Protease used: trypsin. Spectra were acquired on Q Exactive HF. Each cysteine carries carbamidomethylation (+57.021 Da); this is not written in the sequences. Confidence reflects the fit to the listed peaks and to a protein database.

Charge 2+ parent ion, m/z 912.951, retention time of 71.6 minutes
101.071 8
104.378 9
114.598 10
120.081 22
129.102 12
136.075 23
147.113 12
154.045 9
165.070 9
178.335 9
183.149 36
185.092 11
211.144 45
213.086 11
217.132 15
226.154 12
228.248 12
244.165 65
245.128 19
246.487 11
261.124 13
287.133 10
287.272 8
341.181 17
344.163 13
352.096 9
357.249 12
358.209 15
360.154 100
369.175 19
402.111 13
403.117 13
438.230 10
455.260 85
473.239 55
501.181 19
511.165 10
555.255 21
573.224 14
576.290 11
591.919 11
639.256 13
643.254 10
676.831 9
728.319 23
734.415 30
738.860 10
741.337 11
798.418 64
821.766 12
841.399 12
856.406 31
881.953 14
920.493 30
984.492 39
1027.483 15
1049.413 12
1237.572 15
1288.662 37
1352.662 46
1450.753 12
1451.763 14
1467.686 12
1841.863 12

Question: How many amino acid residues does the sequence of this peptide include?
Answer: The peptide is 16 residues long.

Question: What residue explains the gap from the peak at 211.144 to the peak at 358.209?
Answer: With a residue mass of 147.068, phenylalanine (F) matches the gap of 147.065.

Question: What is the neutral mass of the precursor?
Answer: Evaluating 2 × (m/z − 1.00728) gives 1823.887 Da.

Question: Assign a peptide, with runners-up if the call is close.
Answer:
#1 IPFDPDGVWPM(ox)VPNPK - 0.99

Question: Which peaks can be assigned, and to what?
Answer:
147.113 y1
244.165 y2
455.260 y4
798.418 y7
984.492 y8
1352.662 y12
676.831 y12(2+)
856.406 y15(2+)
211.144 b2
358.209 b3
473.239 b4
841.399 b8
1027.483 b9
1467.686 b13
129.102 y1-H2O
226.154 y2-H2O
341.181 y3-NH3
438.230 y4-NH3
734.415 y7-CH4SO
920.493 y8-CH4SO
1288.662 y12-CH4SO
183.149 a2
185.092 DP-CO internal
213.086 DP internal
217.132 PF-CO internal
245.128 PF internal
344.163 PM(ox)V internal
360.154 PFD internal
369.175 PDGV internal
555.255 PDGVW internal
120.081 immonium F

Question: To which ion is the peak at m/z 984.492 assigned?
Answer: That peak, m/z 984.492, is y8: the last 8 residues (WPMVPNPK), charge 1+.